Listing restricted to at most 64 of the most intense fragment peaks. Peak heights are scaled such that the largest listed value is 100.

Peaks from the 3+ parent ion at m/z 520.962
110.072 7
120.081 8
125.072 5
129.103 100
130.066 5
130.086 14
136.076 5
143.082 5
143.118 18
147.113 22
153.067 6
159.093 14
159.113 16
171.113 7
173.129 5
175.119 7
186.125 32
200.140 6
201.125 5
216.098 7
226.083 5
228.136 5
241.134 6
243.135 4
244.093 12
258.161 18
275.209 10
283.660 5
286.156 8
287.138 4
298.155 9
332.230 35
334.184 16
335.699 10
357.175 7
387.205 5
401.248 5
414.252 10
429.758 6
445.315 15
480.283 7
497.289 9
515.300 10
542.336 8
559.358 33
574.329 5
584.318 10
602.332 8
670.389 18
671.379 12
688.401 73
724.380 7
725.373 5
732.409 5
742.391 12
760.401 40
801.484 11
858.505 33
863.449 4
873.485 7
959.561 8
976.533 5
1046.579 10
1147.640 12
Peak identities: y1-H2O 129.10, y1-NH3 130.09, int. GI-CO 143.12, y1 147.11, immonium W 159.09, int. GI 171.11, int. VT-CO 173.13, int. GK 186.13, int. NI-CO 200.14, int. VT 201.13, int. EN-CO 216.10, int. EN-H2O 226.08, int. NI 228.14, int. IE 243.14, int. EN 244.09, int. WV-CO 258.16, y2 275.21, int. WV 286.16, b2-NH3 298.16, y3 332.23, y6-H2O^2 335.70, int. IEN 357.18, int. WVT 387.21, y7^2 401.25, b3 414.25, y8^2 429.76, y4 445.32, y9^2 480.28, b4-H2O 497.29, b4 515.30, y5-NH3 542.34, y5 559.36, y11^2 574.33, b5-H2O 584.32, b5 602.33, y6-H2O 670.39, y6-NH3 671.38, y6 688.40, a7 732.41, b7-H2O 742.39, b7 760.40, y7 801.48, y8 858.51, b8 873.49, y9 959.56, y10 1046.58, y11 1147.64
Top hit: KWVTSTGIENIGKK (0.99)
Modified residues: none | Theoretical neutral mass: 1559.8671 Da | Matched intensity: 86% | Cleavages seen: 11 of 13 | Precursor neutral mass: 1559.864 Da | Order not shown by the fragments: K1-V3

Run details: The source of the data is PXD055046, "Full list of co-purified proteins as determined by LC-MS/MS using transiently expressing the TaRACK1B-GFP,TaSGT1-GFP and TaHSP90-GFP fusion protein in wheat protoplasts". The analysed material came from Triticum aestivum. Experimental condition: material: protoplasts; genotype: transient expression of TaSGT1-GFP; treatment: bait TaSGT1-GFP; time: 16 h after transfection; extract: immunoprecipitation eluate. Proteolytic enzyme: trypsin. These are HCD spectra.